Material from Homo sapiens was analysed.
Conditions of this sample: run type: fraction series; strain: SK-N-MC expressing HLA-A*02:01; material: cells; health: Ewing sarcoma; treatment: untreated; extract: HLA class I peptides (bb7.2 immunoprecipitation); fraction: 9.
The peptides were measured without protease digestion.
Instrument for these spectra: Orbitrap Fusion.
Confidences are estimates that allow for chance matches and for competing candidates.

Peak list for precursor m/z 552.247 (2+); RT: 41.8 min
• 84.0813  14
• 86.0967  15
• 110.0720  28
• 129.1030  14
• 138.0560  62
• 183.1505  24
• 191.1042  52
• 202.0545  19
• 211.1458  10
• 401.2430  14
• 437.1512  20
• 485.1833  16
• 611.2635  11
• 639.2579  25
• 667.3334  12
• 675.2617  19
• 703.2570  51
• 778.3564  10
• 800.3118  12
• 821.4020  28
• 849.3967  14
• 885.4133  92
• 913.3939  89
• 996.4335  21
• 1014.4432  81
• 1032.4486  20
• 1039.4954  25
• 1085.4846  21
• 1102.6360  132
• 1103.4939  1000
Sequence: TM(ox)DCVHPLTA (prob. 90%)
Modified residues: oxidation on M2; Formula: C45H74N12O16S2; Explained intensity: 73%; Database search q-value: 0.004; Species: Homo sapiens; Residues the ladder does not order: T1-H6
Assignments: 191.1042 y2; 401.2430 y4; 703.2570 b6; 800.3118 b7; 913.3939 b8; 1014.4432 b9; 639.2579 b6-CH4SO; 849.3967 b8-CH4SO; 996.4335 b9-H2O; 675.2617 a6; 1103.4939 precursor; 86.0967 Imm-L/I; 110.0720 Imm-H